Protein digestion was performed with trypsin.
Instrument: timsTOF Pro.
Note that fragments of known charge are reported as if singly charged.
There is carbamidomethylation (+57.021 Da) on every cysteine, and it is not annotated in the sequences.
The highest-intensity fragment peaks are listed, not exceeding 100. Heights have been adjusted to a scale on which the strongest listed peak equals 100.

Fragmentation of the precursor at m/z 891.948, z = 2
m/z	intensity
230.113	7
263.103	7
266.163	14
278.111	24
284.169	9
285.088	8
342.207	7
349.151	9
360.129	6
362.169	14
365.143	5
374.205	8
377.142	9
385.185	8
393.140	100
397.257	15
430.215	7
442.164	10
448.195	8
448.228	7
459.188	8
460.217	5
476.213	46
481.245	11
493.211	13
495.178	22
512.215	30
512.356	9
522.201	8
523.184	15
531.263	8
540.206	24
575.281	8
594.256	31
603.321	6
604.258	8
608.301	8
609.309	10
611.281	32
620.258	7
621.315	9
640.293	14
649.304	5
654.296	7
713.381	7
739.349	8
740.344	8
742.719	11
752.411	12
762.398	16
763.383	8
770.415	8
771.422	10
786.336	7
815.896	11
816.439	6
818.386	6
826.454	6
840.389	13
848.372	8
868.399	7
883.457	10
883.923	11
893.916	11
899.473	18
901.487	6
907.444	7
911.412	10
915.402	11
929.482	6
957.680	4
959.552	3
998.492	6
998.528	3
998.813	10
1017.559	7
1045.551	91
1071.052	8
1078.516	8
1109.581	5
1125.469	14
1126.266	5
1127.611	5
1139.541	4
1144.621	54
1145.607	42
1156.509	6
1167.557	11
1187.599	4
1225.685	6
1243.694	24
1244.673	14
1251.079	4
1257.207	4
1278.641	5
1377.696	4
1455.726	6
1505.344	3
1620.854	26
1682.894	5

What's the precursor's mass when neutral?
1781.881 Da [(m/z − 1.00728) × 2].

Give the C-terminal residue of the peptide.
Lysine (K).

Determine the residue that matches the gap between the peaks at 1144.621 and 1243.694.
The match is valine (V): gap 99.073, residue mass 99.068.

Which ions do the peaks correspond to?
284.169  y_2
397.257  y_3
770.415  y_6
1045.551  y_8
1144.621  y_9
1243.694  y_10
278.111  b_2
393.140  b_3
540.206  b_4
266.163  y_2-H2O
752.411  y_6-H2O
1127.611  y_9-NH3
1225.685  y_10-H2O
522.201  b_4-H2O
523.184  b_4-NH3
868.399  b_7-NH3
1125.469  b_9-NH3
365.143  a_3
512.215  a_4
362.169  int DFV
377.142  int NDF
476.213  int NDFV

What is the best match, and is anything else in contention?
YNDFVVFQEMLLHK
Est. probability: 0.99
Alternatives: none found

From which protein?
Sorting nexin-8 (SNX8, Q9Y5X2), residues 110 to 123.

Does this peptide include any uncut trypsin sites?
It has none.

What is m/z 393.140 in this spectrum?
The ion at m/z 393.140 is b_3, corresponding to the first 3 residues (YND), charge 1+.

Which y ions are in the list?
y2, y3, y6, y8, y9 and y10.